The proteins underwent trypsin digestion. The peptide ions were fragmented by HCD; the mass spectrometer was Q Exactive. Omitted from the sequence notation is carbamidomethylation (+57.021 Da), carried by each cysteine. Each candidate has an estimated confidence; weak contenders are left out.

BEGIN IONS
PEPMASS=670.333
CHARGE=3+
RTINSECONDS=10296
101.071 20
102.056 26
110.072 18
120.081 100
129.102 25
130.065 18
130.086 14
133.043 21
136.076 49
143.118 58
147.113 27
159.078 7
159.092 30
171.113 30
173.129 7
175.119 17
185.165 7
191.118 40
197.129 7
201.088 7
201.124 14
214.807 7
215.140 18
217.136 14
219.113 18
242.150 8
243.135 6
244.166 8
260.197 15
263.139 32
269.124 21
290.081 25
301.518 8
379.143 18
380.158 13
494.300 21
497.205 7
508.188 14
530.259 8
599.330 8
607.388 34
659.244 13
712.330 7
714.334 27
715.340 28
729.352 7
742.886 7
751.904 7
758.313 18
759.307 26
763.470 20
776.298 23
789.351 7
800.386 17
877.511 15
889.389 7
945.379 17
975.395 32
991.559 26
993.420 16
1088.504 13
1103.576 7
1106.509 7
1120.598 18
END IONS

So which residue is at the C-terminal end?
Lysine, written K.

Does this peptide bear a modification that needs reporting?
None to report.

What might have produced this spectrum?
- AFCEPGNIENNGVLSFIK	confident

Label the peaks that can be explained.
E immonium = 102.056, F immonium = 120.081, y_1-H2O = 129.102, y_1-NH3 = 130.086, C(cam) immonium = 133.043, y_1 = 147.113, a_2 = 191.118, b_2 = 219.113, y_2 = 260.197, int PGN = 269.124, b_3 = 379.143, y_4 = 494.300, b_4 = 508.188, y_5 = 607.388, y_14-NH3 2+ = 742.886, y_7 = 763.470, b_7 = 776.298, y_8 = 877.511, b_8 = 889.389, y_9 = 991.559, y_10-NH3 = 1103.576, y_10 = 1120.598

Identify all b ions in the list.
b2, b3, b4, b7 and b8.